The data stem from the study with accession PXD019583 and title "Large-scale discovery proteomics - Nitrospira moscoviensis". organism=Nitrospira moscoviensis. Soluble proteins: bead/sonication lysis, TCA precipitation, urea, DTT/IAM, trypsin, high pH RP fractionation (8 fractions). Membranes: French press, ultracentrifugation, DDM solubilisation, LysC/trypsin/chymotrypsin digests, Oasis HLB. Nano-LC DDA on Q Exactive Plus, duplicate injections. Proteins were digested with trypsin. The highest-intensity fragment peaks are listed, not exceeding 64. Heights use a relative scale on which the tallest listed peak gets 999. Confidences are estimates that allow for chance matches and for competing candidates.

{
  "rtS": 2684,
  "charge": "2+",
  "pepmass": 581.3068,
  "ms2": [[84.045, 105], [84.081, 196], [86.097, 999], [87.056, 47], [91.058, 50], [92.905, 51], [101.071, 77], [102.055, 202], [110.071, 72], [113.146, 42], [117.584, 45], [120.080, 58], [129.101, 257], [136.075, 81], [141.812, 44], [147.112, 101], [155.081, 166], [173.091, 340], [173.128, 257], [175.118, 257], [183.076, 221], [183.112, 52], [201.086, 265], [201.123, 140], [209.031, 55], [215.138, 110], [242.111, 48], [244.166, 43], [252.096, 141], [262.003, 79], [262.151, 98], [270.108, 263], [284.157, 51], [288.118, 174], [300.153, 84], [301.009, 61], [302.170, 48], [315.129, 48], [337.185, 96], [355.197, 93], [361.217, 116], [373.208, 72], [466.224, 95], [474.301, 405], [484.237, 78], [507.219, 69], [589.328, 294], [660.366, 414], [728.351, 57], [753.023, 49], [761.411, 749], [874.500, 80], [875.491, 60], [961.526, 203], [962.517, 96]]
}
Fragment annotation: 86.097 immonium L/I, 761.411 y7, 660.366 y6, 474.301 y4, 173.091 a2, 589.328 y5, 201.086 b2, 270.108 b3-H2O, 173.128 internal SL-CO, 175.118 y1, 183.076 b2-H2O, 961.526 y9, 102.055 a1, 288.118 b3, 201.123 internal SL, 361.217 y3, 215.138 internal LT, 84.045 immonium E-H2O, 262.151 y2, 300.153 internal ADI, 874.500 y8, 484.237 b5-H2O, 373.208 internal ASLT, 183.112 internal SL-H2O, 284.157 internal SLT-H2O, 302.170 internal SLT
Candidate: EASLTADIVSR - secure, 99%
Monoisotopic mass: 1160.6037 Da | Precursor error: -4.0 ppm | Explained intensity: 72% | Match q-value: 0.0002